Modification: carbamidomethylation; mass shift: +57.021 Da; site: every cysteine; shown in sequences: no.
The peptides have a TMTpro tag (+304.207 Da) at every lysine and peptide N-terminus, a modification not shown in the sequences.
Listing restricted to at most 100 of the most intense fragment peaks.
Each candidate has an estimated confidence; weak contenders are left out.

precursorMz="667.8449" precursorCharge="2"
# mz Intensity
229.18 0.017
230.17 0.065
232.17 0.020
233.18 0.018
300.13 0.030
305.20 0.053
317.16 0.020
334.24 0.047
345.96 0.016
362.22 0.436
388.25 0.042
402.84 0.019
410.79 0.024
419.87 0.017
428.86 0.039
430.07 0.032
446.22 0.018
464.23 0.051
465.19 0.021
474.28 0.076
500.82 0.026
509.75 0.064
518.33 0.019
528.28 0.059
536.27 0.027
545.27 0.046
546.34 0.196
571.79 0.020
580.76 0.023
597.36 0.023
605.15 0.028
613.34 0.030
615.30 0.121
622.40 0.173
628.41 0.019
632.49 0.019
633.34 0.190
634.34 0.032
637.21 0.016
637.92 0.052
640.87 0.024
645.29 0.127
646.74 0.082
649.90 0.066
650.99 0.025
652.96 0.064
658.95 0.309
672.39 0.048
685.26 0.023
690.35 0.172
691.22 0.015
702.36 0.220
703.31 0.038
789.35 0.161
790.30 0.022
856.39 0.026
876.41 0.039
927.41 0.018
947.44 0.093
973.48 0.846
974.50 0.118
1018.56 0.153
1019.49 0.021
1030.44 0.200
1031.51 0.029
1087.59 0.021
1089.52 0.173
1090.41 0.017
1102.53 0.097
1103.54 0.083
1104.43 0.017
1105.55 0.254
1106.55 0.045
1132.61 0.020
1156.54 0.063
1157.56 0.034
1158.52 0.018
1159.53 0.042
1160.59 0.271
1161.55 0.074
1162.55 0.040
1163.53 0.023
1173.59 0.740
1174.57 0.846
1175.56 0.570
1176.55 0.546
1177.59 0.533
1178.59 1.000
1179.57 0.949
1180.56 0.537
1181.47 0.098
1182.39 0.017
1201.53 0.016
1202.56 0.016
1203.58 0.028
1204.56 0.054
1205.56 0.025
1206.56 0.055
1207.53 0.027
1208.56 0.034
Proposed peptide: GPSSGPCAAAR, probability 0.99
PTMs: only the fixed ones; Molecular formula: C48[13C]7H92N16[15N]2O18S; Mass error: +1.4 ppm; Share of listed intensity explained: 33%; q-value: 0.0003; From protein: Phosphatidylinositol 3,4,5-trisphosphate-dependent Rac exchanger 1 protein (Prex1, A0A8I6GLR6); Protein positions: 26-36; Observed mass: 1333.675 Da
Identified fragments: y3-NH3 at 300.13, y3 at 317.16, a1 at 334.24, b1 at 362.22, y4 at 388.25, a3 at 518.33, b3-H2O at 528.28, b3 at 546.34, b4-H2O at 615.30, b4 at 633.34, b4 isotope at 634.34, y6 at 645.29, parent-H2O++ at 658.95, b5-H2O at 672.39, y7-NH3 at 685.26, b5 at 690.35, b5 isotope at 691.22, y7 at 702.36, y7 isotope at 703.31, y8 at 789.35, y8 isotope at 790.30, y9 at 876.41, b7 at 947.44, y10 at 973.48, y10 isotope at 974.50, b8 at 1018.56, b8 isotope at 1019.49, b9 at 1089.52, b9 isotope at 1090.41, a10 at 1132.61, b10 at 1160.59, b10 isotope at 1161.55

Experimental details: Organism(s): Rattus norvegicus. Proteolytic enzyme: trypsin. Fragmentation by CID; spectra measured on Orbitrap Fusion Lumos. MS2 resolution: low (0.5 m/z tolerance).